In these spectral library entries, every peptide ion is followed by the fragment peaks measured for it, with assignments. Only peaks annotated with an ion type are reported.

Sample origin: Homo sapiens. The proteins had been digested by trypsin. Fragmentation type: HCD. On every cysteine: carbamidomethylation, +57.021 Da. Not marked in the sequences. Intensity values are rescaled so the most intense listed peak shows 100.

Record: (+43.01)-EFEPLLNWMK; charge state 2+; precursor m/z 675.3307
102.055 (27) <immonium E>
120.081 (31) <immonium F>
145.061 (17) <a1>
173.056 (79) <b1>
183.149 (4) <int PL-CO>
211.144 (5) <int PL>
249.123 (14) <int FE-CO>
277.118 (26) <int FE>
278.153 (5) <y2>
292.130 (2) <a2>
320.124 (34) <b2>
374.170 (3) <int FEP>
438.269 (3) <int PLLN>
449.166 (10) <b3>
451.252 (27) <y7²⁺>
464.234 (5) <y3>
578.276 (16) <y4>
691.359 (12) <y5>
804.441 (4) <y6>
901.494 (100) <y7>
1030.537 (4) <y8>
1177.601 (4) <y9>
Probability correct: 99%

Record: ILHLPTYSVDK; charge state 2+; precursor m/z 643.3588
110.071 (21) <immonium H>
129.102 (3) <y1-H2O>
130.086 (2) <y1-NH3>
147.112 (5) <y1>
199.179 (9) <a2>
223.155 (18) <int LH-CO>
227.174 (1) <b2>
244.128 (3) <y2-H2O>
251.149 (41) <int LH>
262.138 (7) <y2>
346.221 (6) <b3-H2O>
361.206 (3) <y3>
364.233 (68) <b3>
448.237 (5) <y4>
449.200 (4) <int PTYS>
449.319 (5) <a4>
477.316 (15) <b4>
530.275 (39) <y9²⁺>
586.820 (6) <y10²⁺>
611.299 (3) <y5>
663.294 (7) <int PTYSVD>
712.348 (2) <y6>
791.386 (5) <y7-H2O>
809.400 (100) <y7>
922.485 (32) <y8>
1006.568 (1) <b9-H2O>
1059.537 (11) <y9>
Probability correct: 99%

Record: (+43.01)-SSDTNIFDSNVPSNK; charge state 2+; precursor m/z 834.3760
129.102 (8) <y1-H2O>
131.045 (7) <b1>
147.113 (6) <y1>
216.097 (4) <int TN>
217.081 (4) <int DT>
228.134 (5) <int NI>
261.156 (6) <y2>
315.092 (4) <b3-H2O>
333.104 (6) <b3>
348.188 (4) <y3>
398.202 (4) <int SNVP>
416.139 (5) <b4-H2O>
427.230 (5) <y4-H2O>
428.213 (6) <y4-NH3>
434.151 (10) <b4>
445.240 (100) <y4>
530.184 (7) <b5-H2O>
544.306 (3) <y5>
548.195 (6) <b5>
644.248 (4) <b6-NH3>
661.279 (22) <b6>
745.383 (5) <y7>
860.410 (13) <y8>
1007.479 (41) <y9>
1120.563 (8) <y10>
1223.514 (5) <b11>
1234.600 (7) <y11>
Probability correct: 99%

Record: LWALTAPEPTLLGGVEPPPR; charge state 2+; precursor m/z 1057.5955
141.102 (19) <int AP-CO>
157.133 (9) <int AL-CO>
159.091 (28) <immonium W>
169.097 (10) <int AP>
171.112 (9) <int LG>
175.119 (30) <y1>
185.128 (23) <int AL>
195.113 (8) <int PP>
197.128 (15) <int LT-H2O>
199.107 (14) <int PT>
215.139 (10) <int LT>
227.102 (18) <int PE>
228.134 (8) <int LGG>
258.124 (12) <int WA>
268.165 (23) <int ALT-H2O>
270.145 (8) <int TAP>
272.173 (19) <y2>
286.176 (11) <int ALT>
300.171 (40) <b2>
341.218 (13) <int LLGG>
352.195 (9) <y3-NH3>
357.216 (10) <int ALTA>
371.207 (42) <b3>
449.249 (10) <y4-NH3>
466.276 (100) <y4>
808.432 (16) <y8>
921.508 (15) <y9>
1232.701 (30) <y12>
1458.795 (89) <y14>
1529.838 (20) <y15>
1630.878 (14) <y16>
Probability correct: 90%

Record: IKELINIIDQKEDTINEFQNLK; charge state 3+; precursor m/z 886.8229
120.082 (6) <immonium F>
129.103 (100) <y1-H2O>
130.087 (7) <y1-NH3>
147.114 (9) <y1>
228.136 (8) <int IN>
242.188 (19) <b2>
341.221 (6) <int LIN>
371.232 (18) <b3>
374.246 (7) <y3>
484.318 (11) <b4>
502.304 (6) <y4>
597.401 (13) <b5>
649.372 (8) <y5>
711.448 (7) <b6>
739.878 (4) <y12²⁺>
778.415 (7) <y6>
795.403 (8) <y13-NH3²⁺>
803.915 (9) <y13²⁺>
824.535 (8) <b7>
849.131 (9) <y21³⁺>
861.417 (7) <y14²⁺>
861.925 (8) <y14²⁺ M+1>
881.146 (7) <precursor-NH3³⁺>
892.458 (23) <y7>
917.969 (10) <y15²⁺>
937.617 (4) <b8>
974.512 (5) <y16²⁺>
1005.546 (10) <y8>
1023.023 (5) <y17-NH3²⁺>
1031.538 (19) <y17²⁺>
1052.651 (8) <b9>
1088.082 (14) <y18²⁺>
1106.585 (10) <y9>
1144.611 (11) <y19²⁺>
1145.119 (20) <y19²⁺ M+1>
1200.634 (10) <y20-NH3²⁺>
1209.144 (29) <y20²⁺>
1221.624 (10) <y10>
1350.662 (13) <y11>
Probability correct: 99%